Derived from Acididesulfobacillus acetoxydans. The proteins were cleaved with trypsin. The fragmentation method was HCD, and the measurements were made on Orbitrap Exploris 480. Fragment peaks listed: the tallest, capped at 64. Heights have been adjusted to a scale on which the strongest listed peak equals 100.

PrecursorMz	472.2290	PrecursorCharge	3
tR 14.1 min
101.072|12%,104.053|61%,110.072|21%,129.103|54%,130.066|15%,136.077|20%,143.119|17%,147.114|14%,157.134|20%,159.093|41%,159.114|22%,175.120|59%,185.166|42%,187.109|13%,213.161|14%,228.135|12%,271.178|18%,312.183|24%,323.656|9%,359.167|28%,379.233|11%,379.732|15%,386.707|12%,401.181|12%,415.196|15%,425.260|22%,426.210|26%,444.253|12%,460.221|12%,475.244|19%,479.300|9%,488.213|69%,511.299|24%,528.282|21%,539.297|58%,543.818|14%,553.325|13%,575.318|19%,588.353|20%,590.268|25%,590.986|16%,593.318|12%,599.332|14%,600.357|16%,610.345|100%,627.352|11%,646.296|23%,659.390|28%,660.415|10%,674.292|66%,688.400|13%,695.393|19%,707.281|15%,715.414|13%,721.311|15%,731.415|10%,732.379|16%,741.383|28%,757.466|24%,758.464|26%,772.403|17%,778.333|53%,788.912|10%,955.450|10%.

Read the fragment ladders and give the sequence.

The precursor at m/z 472.2290, charge 3+, has a neutral mass of 1413.665 Da.

Start at 19.018 (water plus a proton) and follow the y series from the C-terminus:
y1 175.120: +156.102 = R
y2 312.183: +137.063 = H
y3 425.260: +113.077 = L/I
y4 553.325: +128.065 = Q
y5 610.345: +57.020 = G
y6 741.383: +131.038 = M
Subtracting the last y ion from MH+: 673.29 = a stretch of undetermined residues

b series, N-terminal residue first, counted from a proton (1.007):
b 359.167: +358.160 = a stretch of undetermined residues
b 488.213: +129.046 = E
b 674.292: +186.079 = W

That gives <gap 358.160>EWMGQLHR; these steps do not settle the rest. Leu and Ile weigh the same, so both are written L.

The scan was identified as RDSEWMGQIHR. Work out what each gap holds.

358.160: RDS, 358.160 by calculation
Whole peptide: calculated 1413.657 Da, measured 1413.665.

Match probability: 99%
Labelled peaks:
ion	m/z
immonium Q	101.072
immonium M	104.053
immonium H	110.072
immonium W	159.093
y1	175.120
y2	312.183
b3	359.167
y3	425.260
a4	460.221
b4	488.213
y4	553.325
y5-NH3	593.318
y5	610.345
a5	646.296
b5	674.292
y6	741.383
Probable second peptide in the scan: RPDGIVGMDYHR, charge 3, m/z 472.57; its peaks: b4 426.210, y3 475.244, b5 539.297, y4 590.268, y5 721.311, y6 778.333